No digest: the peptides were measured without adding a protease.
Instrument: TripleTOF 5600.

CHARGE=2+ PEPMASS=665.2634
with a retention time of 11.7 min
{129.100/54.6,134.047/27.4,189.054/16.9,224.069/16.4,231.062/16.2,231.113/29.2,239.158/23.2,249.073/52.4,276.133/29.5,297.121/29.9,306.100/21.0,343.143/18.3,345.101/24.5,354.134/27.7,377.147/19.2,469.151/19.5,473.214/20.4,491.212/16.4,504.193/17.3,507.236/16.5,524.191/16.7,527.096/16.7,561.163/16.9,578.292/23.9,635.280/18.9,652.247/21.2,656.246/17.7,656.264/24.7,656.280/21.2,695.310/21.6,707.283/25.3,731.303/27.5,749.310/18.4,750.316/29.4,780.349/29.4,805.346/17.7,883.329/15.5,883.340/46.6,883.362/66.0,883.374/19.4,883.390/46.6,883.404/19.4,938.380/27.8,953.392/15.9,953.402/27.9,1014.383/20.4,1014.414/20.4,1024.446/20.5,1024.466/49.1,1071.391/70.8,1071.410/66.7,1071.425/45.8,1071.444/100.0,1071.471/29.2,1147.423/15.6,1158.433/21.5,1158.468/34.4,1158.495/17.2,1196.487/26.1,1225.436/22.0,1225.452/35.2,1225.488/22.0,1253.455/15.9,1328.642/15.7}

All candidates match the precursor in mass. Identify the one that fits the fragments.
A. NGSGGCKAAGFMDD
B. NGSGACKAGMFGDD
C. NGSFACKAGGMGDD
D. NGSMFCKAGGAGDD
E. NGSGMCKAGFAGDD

NGSGMCKAGFAGDD, candidate E.

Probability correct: 0.99
Interpreted peaks: 883.36: y9, 249.07: y2, 1071.43: y11, 1158.47: y12, 276.13: AGF internal, 780.35: y8, 231.11: a3, 731.30: b8-H2O, 134.05: y1, 1196.49: b13, 656.26: precursor-H2O^2+, 652.25: y7, 306.10: y3, 1024.45: b11, 1014.41: y10, 749.31: b8, 504.19: b11-NH3^2+, 524.19: y5, 231.06: y2-H2O, 953.39: b10